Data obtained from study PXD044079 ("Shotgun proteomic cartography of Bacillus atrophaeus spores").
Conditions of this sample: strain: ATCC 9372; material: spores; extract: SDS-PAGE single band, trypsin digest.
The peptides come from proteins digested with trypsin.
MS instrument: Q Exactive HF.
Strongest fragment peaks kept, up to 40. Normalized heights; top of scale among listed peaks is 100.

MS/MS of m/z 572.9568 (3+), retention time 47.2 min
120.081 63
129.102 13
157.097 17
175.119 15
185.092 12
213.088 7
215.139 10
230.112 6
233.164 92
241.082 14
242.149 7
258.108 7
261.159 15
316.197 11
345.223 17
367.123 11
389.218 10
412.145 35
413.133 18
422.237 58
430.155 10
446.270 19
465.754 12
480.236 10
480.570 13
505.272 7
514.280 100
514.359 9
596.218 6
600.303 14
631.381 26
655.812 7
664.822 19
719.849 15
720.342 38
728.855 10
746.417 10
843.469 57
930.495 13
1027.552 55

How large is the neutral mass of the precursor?
The expression (m/z − 1.00728) × 3 evaluates to 1715.849 Da.

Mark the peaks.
[(175.119, "y1 +R"), (446.270, "y4 +GTI"), (631.381, "y6 +GK"), (316.197, "y6^2"), (746.417, "y7 +D"), (843.469, "y8 +P"), (422.237, "y8^2"), (930.495, "y9 +S"), (465.754, "y9^2"), (1027.552, "y10 +P"), (514.280, "y10^2"), (600.303, "y12^2 +GD"), (728.855, "y14^2 +QE"), (261.159, "b2 +FI"), (389.218, "b3 +Q"), (505.272, "y10-18^2"), (719.849, "y14-18^2"), (720.342, "y14-17^2"), (655.812, "b13-18^2"), (233.164, "a2"), (157.097, "int. PS-28"), (185.092, "int. PS"), (213.088, "int. DP"), (215.139, "int. TI"), (230.112, "int. QE-28"), (242.149, "int. IQ"), (258.108, "int. QE"), (430.155, "int. QEGD"), (120.081, "immonium F")]

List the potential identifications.
FIQEGDPSPDGKGTIR (0.99)